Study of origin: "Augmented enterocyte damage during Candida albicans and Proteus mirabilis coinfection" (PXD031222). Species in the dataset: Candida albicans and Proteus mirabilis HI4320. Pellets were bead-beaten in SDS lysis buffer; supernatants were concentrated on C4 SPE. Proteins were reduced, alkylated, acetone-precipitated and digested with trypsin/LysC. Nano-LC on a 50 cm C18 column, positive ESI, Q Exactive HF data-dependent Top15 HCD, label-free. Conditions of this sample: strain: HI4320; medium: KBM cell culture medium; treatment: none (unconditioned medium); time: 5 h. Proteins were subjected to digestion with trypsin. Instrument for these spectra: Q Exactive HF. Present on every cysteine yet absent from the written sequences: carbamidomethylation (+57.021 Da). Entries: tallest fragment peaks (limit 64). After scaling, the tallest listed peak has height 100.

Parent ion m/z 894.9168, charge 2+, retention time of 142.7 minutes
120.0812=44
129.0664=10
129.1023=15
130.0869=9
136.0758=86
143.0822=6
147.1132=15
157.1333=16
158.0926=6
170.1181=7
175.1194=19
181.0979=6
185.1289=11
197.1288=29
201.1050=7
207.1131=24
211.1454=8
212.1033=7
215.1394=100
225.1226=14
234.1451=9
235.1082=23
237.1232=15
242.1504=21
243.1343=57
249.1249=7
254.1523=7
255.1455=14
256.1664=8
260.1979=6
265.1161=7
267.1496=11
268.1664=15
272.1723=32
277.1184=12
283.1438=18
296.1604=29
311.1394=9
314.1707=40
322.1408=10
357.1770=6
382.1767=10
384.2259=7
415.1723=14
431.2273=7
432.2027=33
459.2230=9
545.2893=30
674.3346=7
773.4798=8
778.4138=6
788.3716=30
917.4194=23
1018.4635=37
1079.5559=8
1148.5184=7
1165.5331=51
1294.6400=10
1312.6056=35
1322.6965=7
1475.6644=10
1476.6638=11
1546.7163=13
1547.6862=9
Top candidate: EIAYFFTENEICPR [very strong]
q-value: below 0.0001
Source protein: Nucleoside diphosphate kinase (ndk, B4EZT7)
Protein positions: 128-141
Species: Proteus mirabilis
Observed mass: 1787.819 Da
Stretches of unproven order: E1-I2
Peaks accounted for:
ion	m/z
a2	215.1394
imm(Y)	136.0758
b2	243.1343
y9	1165.5331
imm(F)	120.0812
b3	314.1707
y8	1018.4635
y10	1312.6056
y3	432.2027
y2	272.1723
y6	788.3716
y4	545.2893
b3-H2O	296.1604
int. AY-CO	207.1131
int. AY	235.1082
y7	917.4194
y1	175.1194
int. YF-CO	283.1438
int. IA-CO	157.1333
y2-NH3	255.1455
y3-NH3	415.1723
b2-H2O	225.1226
y12	1546.7163
y11 13C	1476.6638
int. IA	185.1289
y11	1475.6644
int. AYF	382.1767
b4-H2O	459.2230
int. YF	311.1394
y5	674.3346
int. FT	249.1249
y9-NH3	1148.5184
y1-NH3	158.0926
int. NEI	357.1770